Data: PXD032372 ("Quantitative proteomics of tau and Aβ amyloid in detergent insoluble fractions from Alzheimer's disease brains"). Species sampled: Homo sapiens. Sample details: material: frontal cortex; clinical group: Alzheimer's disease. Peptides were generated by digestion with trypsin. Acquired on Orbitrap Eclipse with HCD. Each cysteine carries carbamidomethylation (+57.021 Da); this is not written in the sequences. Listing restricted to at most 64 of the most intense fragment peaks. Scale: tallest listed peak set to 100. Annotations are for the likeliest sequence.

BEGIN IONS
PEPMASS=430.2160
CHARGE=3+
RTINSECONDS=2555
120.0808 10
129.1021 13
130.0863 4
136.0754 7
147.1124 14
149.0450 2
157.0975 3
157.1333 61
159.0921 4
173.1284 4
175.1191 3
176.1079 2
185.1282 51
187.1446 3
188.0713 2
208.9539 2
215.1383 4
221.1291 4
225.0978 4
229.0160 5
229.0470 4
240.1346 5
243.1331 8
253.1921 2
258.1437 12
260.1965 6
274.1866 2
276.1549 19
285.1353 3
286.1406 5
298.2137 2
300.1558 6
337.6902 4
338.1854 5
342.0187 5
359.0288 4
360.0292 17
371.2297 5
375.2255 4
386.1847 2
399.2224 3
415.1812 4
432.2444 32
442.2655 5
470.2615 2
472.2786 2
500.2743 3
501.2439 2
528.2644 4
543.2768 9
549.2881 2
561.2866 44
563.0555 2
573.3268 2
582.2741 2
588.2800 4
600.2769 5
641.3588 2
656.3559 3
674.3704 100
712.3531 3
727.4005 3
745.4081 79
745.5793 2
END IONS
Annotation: y1 +K (147.1124); y2 +L (260.1965); y5 +EER (674.3704); y5(2+) (337.6902); y6 +A (745.4081); b3 +(pyro)-QM(ox)R (415.1812); y1-H2O (129.1021); y1-NH3 (130.0863); y5-H2O (656.3559); y6-H2O (727.4005)
First choice: (pyro)-QM(ox)REAEERLK 70%; or another sequence or form 30%